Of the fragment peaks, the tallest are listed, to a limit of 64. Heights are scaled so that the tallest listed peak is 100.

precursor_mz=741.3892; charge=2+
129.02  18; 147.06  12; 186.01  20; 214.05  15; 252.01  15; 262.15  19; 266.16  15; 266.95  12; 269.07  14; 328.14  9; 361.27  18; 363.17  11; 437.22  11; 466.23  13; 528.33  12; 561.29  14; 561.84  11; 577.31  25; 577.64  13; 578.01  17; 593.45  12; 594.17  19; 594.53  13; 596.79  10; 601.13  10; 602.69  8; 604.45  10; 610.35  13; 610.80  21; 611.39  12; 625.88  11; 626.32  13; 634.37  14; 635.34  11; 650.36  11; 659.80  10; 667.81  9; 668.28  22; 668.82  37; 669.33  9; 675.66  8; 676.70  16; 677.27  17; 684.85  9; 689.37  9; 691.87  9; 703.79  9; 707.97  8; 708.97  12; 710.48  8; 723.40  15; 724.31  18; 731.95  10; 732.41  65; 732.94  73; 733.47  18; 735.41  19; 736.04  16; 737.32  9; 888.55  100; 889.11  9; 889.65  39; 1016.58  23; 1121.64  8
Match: NVDHKPSNTKVDK - almost certain
Calculated monoisotopic mass: 1480.7634 Da
Mass error: +0.3 ppm
Explained intensity: 36%
Backbone bonds with an ion: 6 of 12
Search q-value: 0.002
Specificity: one end was not made by the enzyme
Matched peaks:
129.02  18 (y1-H2O); 147.06  12 (y1); 186.01  20 (a2); 214.05  15 (b2); 252.01  15 (?); 262.15  19 (y2); 266.16  15 (?); 266.95  12 (?); 269.07  14 (?); 328.14  9 (?); 361.27  18 (y3); 363.17  11 (?); 437.22  11 (?); 466.23  13 (b4); 528.33  12 (?); 561.29  14 (?); 561.84  11 (?); 577.31  25 (b5-NH3 or y10(2+)); 577.64  13 (?); 578.01  17 (?); 593.45  12 (?); 594.17  19 (b5); 594.53  13 (?); 596.79  10 (?); 601.13  10 (?); 602.69  8 (?); 604.45  10 (?); 610.35  13 (?); 610.80  21 (?); 611.39  12 (?); 625.88  11 (?); 626.32  13 (?); 634.37  14 (?); 635.34  11 (?); 650.36  11 (?); 659.80  10 (?); 667.81  9 (?); 668.28  22 (?); 668.82  37 (b12(2+)); 669.33  9 (?); 675.66  8 (?); 676.70  16 (?); 677.27  17 (?); 684.85  9 (?); 689.37  9 (?); 691.87  9 (?); 703.79  9 (?); 707.97  8 (?); 708.97  12 (?); 710.48  8 (?); 723.40  15 (?); 724.31  18 (?); 731.95  10 (?); 732.41  65 (p-H2O(2+)); 732.94  73 (?); 733.47  18 (?); 735.41  19 (?); 736.04  16 (?); 737.32  9 (?); 888.55  100 (y8); 889.11  9 (?); 889.65  39 (?); 1016.58  23 (y9); 1121.64  8 (b10)

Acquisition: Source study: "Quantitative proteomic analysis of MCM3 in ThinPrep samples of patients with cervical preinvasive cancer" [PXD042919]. Organism(s): Homo sapiens. Pilot clinical proteomics study testing whether proteins measured in residual ThinPrep cervical cytology samples (notably MCM3 and EVPL) can discriminate women with no lesion (NILM), ASC-US and low-grade lesion or worse (≥LSIL). These runs are the label-free DDA shotgun analyses of individual patient ThinPrep samples, measured in monthly batches on two Orbitrap instruments; targeted PRM was used for quantification. Sample details: material: cervical cytology cells (ThinPrep liquid-based sample); method: Orbitrap Fusion, DDA. Proteolytic enzyme: trypsin. The fragment scans are low resolution (about ±0.5 m/z).